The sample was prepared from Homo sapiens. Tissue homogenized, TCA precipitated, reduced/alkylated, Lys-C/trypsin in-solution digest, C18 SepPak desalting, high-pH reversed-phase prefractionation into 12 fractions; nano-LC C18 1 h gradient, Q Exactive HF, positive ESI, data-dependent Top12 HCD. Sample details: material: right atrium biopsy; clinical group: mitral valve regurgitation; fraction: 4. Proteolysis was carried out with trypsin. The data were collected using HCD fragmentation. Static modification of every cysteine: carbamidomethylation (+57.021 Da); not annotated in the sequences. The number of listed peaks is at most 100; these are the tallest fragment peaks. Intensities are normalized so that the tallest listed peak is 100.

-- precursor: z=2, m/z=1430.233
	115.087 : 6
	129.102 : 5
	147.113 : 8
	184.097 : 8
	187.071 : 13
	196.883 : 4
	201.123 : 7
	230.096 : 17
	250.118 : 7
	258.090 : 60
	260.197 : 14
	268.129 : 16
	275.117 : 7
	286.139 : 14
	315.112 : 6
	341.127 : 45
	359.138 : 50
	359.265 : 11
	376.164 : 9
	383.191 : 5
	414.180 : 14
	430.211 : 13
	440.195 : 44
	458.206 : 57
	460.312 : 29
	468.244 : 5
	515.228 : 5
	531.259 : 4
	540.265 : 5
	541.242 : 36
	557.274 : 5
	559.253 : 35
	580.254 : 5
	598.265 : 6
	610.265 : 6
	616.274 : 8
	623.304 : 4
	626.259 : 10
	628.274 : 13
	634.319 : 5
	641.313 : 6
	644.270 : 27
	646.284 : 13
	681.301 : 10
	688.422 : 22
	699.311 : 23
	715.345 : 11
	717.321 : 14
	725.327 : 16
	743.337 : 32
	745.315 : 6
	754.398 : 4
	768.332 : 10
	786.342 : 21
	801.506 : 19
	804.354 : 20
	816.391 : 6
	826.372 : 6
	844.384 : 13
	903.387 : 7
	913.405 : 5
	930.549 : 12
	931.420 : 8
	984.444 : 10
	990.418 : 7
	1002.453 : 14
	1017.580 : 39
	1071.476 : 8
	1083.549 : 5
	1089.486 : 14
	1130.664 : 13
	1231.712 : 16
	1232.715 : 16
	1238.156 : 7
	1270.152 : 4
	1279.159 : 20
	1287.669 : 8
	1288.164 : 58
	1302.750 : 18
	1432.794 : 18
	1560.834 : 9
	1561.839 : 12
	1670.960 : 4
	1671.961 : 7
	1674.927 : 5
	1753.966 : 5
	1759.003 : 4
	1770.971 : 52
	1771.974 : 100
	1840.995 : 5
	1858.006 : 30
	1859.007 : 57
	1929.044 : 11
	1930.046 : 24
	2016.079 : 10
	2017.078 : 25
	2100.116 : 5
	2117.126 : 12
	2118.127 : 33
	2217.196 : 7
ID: GEVPCTVTSASPLEEATLSELK[Succinyl]TVLK - very likely, 90%
PTMs: succinylation on K22
Share of listed intensity explained: 61%
Cleavages seen: 21 of 25
Taxon: Homo sapiens
Measured neutral mass: 2858.451 Da
Labelled peaks:
  129.102 y1-H2O
  147.113 y1
  187.071 b2
  260.197 y2
  268.129 b3-H2O
  286.139 b3
  341.127 internal PCT-H2O
  359.138 internal PCT
  359.265 y3
  383.191 b4
  458.206 internal VPCT
  460.312 y4
  540.265 internal PLEEA
  559.253 internal PCTVT
  616.274 a6
  626.259 b6-H2O
  641.313 internal PLEEAT
  644.270 b6
  646.284 internal PCTVTS
  688.422 y5
  715.345 a7
  725.327 b7-H2O
  743.337 b7
  801.506 y6
  816.391 a8
  826.372 b8-H2O
  844.384 b8
  913.405 b9-H2O
  930.549 y7
  931.420 b9
  984.444 b10-H2O
  1002.453 b10
  1017.580 y8
  1071.476 b11-H2O
  1089.486 b11
  1130.664 y9
  1231.712 y10
  1232.715 y10 isotope
  1279.159 y23-NH3²⁺
  1287.669 y23²⁺
  1302.750 y11
  1560.834 y13
  1561.839 y13 isotope
  1770.971 y15
  1771.974 y15 isotope
  1858.006 y16
  1859.007 y16 isotope
  1929.044 y17
  2016.079 y18
  2117.126 y19